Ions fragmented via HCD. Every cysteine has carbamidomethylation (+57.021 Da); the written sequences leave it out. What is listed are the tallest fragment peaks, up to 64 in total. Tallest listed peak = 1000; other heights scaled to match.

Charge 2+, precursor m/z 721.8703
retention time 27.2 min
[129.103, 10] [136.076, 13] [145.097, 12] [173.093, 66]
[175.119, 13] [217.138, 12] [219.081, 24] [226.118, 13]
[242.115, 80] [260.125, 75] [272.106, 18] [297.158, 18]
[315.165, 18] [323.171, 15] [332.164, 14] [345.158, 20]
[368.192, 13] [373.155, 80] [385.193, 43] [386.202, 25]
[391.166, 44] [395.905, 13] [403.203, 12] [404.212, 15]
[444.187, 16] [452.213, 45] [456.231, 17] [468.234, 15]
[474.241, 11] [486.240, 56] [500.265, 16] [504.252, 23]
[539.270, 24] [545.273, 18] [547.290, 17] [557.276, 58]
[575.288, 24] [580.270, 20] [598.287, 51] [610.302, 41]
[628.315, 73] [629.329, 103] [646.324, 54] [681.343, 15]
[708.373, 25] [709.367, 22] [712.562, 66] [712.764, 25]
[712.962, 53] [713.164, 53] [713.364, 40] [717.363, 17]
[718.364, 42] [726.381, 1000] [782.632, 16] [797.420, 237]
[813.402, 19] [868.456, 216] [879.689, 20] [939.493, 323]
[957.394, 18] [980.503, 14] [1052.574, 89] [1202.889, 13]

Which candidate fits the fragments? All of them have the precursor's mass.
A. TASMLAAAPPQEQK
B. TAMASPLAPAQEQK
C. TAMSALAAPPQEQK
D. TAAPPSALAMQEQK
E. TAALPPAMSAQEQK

TASMLAAAPPQEQK, option A. Tally of matched b and y ions: 14 for A, 3 for B, 11 for C, 2 for D and 2 for E.

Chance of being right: 99%
Explained peaks:
726.381: y6
939.493: y9
797.420: y7
868.456: y8
629.329: y5
1052.574: y10
242.115: b3-H2O
373.155: b4-H2O
260.125: b3
628.315: b7-H2O
173.093: b2
557.276: b6-H2O
486.240: b5-H2O
646.324: b7
452.213: internal PPQE
391.166: b4
713.364: p-NH3++
708.373: y6-H2O
386.202: y3-H2O
575.288: b6
219.081: internal SM
504.252: b5
717.363: b8
547.290: a6
323.171: internal PPQ
404.212: y3
332.164: internal SML
226.118: internal PQ
145.097: a2
403.203: internal ASML
129.103: y1-H2O